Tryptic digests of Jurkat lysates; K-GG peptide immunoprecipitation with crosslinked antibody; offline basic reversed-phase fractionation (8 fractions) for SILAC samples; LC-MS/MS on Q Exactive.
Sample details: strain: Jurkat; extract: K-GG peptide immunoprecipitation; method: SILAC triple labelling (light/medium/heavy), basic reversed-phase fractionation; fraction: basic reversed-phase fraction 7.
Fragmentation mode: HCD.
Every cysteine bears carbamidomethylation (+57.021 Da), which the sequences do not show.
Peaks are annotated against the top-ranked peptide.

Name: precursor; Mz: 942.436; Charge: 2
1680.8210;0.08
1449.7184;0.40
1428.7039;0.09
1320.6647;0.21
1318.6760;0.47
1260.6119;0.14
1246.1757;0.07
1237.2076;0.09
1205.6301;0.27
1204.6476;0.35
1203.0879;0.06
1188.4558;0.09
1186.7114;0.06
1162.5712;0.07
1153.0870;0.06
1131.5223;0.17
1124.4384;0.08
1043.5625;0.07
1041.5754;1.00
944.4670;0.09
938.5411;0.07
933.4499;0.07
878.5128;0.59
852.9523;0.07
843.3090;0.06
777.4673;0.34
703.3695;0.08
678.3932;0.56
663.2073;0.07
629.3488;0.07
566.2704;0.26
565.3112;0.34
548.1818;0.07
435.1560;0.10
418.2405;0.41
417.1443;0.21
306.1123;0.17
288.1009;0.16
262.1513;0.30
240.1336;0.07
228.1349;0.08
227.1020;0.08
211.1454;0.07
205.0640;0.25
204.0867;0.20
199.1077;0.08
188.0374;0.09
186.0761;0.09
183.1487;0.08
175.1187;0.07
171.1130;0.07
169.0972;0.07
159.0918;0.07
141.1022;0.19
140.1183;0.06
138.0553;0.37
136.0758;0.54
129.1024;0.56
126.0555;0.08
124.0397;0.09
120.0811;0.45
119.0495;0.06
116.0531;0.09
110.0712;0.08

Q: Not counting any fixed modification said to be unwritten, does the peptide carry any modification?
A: Yes, list oxidation on M2.

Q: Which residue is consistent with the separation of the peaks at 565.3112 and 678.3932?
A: With a residue mass of 113.0841, leucine or isoleucine (L/I) matches the gap of 113.0820.

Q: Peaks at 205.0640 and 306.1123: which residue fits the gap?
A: The interval measures 101.0483 and matches threonine (T), residue mass 101.0477.

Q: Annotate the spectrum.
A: 175.1187 is y(1) | 262.1513 is y(2) | 418.2405 is y(4) | 565.3112 is y(5) | 678.3932 is y(6) | 777.4673 is y(7) | 878.5128 is y(8) | 1041.5754 is y(9) | 1204.6476 is y(10) | 1318.6760 is y(11) | 1449.7184 is y(12) | 205.0640 is b(2) | 306.1123 is b(3) | 435.1560 is b(4) | 843.3090 is b(7) | 288.1009 is b(3)-H2O | 417.1443 is b(4)-H2O | 548.1818 is b(5)-H2O | 663.2073 is b(6)-NH3 | 1188.4558 is b(10)-H2O | 120.0811 is F immonium | 136.0758 is Y immonium

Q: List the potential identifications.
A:
#1 GM[Oxidation]TEMNYYTVLFGVSR [confident, 99%]

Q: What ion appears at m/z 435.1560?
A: The peak at m/z 435.1560 is assigned to b(4), which represents the first 4 residues (GMTE), charge 1+.

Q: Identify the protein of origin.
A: Citrate synthase, mitochondrial (CS, O75390), residues 413 to 428.

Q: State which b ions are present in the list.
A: b2, b3, b4 and b7.